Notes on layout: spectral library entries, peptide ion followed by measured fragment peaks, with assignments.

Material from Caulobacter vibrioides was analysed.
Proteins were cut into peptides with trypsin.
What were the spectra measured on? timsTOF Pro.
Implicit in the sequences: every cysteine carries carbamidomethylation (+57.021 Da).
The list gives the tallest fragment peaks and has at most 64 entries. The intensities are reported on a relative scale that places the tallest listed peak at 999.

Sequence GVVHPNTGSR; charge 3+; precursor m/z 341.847
[237.131, 35]
[277.141, 15]
[297.200, 12]
[307.648, 10] = y_6-NH3++
[319.167, 55] = y_3
[331.148, 11]
[367.684, 10]
[370.186, 11]
[375.680, 15] = y_7-H2O++
[384.686, 24] = y_7++
[385.176, 16]
[402.215, 10] = y_4-H2O
[403.198, 25] = y_4-NH3
[420.212, 42]
[420.222, 20] = y_4
[492.209, 11]
[500.210, 11]
[516.244, 33] = y_5-H2O
[517.230, 49] = y_5-NH3
[532.276, 11]
[534.261, 96] = y_5
[535.253, 14]
[544.224, 30]
[552.243, 11]
[552.252, 19]
[569.266, 27]
[571.287, 12]
[579.260, 10]
[587.290, 11] = b_6-NH3
[587.304, 13]
[596.270, 15]
[597.284, 14]
[601.315, 25]
[613.307, 49] = y_6-H2O
[614.286, 190] = y_6-NH3
[615.277, 20]
[631.313, 999] = y_6
[633.297, 25]
[669.317, 12]
[726.354, 17]
P(correct): 0.99